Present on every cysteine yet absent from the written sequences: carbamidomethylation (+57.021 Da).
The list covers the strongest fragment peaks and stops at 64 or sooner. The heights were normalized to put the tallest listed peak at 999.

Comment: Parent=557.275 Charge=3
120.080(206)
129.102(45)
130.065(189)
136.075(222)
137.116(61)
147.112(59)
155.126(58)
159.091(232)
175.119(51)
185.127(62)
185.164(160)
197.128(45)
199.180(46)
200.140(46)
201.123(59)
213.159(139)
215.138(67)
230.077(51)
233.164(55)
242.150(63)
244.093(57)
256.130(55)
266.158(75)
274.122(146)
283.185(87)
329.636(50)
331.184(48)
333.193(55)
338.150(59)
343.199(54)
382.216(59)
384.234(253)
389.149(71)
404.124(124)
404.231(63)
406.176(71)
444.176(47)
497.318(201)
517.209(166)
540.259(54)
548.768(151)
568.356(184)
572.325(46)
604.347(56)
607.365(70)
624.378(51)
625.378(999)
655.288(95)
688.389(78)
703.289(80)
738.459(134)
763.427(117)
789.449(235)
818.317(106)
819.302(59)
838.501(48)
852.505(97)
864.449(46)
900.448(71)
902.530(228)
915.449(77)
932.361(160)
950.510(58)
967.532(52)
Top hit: ICDQWDNLGALTQK(+8.01) (0.99)
Mods: a heavy SILAC label on K14 | Cleavages seen: 12 of 13 | Protein: Alpha-actinin-1 (ACTN1, P12814) | Location: 479-492 | Organism: Homo sapiens
Peak identities: 137.116 y1-H2O, 155.126 y1, 159.091 imm W, 185.127 int(AL), 197.128 int(LT-H2O), 215.138 int(LT), 230.077 int(DN), 242.150 int(LGA), 244.093 int(DQ), 266.158 y2-NH3, 274.122 b2, 283.185 y2, 343.199 int(LTQ), 384.234 y3, 389.149 b3, 404.124 int(CDQ), 497.318 y4, 517.209 b4, 568.356 y5, 607.365 y6-H2O, 625.378 y6, 703.289 b5, 738.459 y7, 818.317 b6, 852.505 y8, 932.361 b7, 950.510 y9-NH3, 967.532 y9

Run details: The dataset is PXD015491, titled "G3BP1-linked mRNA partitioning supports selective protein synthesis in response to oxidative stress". In terms of species, the sample is from Homo sapiens. Recorded for this sample: strain: PC-3; material: cells; extract: streptavidin pull-down of APEX-biotinylated proteins; silac mix: light empty-vector APEX control and heavy APEX-G3BP1. Proteins were cut into peptides with trypsin. Fragmentation was carried out by HCD, with Orbitrap Fusion Lumos as the instrument.